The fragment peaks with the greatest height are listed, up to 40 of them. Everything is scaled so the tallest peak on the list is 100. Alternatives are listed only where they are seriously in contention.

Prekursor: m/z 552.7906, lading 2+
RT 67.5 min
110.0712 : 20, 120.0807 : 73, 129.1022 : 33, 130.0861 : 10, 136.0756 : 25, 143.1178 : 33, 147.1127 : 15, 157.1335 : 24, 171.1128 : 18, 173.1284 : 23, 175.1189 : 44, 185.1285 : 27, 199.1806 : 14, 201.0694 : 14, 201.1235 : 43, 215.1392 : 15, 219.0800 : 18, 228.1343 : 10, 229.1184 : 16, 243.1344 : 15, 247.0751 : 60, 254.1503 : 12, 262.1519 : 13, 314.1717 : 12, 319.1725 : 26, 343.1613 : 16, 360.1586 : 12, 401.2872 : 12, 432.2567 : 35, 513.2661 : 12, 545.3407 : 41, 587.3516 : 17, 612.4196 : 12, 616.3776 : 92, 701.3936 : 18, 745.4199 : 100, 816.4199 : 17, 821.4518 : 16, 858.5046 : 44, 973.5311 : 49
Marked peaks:
m/z 157.1335: internal AL-CO
m/z 175.1189: y1
m/z 185.1285: internal AL
m/z 201.1235: internal DI-CO
m/z 215.1392: internal IE-CO
m/z 219.0800: a2
m/z 229.1184: internal DI
m/z 243.1344: internal IE
m/z 247.0751: b2
m/z 262.1519: y2
m/z 314.1717: internal IEA
m/z 319.1725: y3
m/z 360.1586: b3
m/z 432.2567: y4
m/z 545.3407: y5
m/z 616.3776: y6
m/z 745.4199: y7
m/z 858.5046: y8
m/z 973.5311: y9
Peptide call: MDIEALLGSR, very high, 99%
Mods: none
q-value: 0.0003
Further peaks fit a co-eluting peptide: AVVQDIVLDNGELLR, 3+, precursor 551.98. Ions: b2 171.1128, y3 401.2872, b5 513.2661, y5 587.3516, y6 701.3936, y7 816.4199

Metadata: Proteins were cut into peptides with trypsin. The instrument in this experiment was Orbitrap Exploris 480; ions were fragmented by HCD.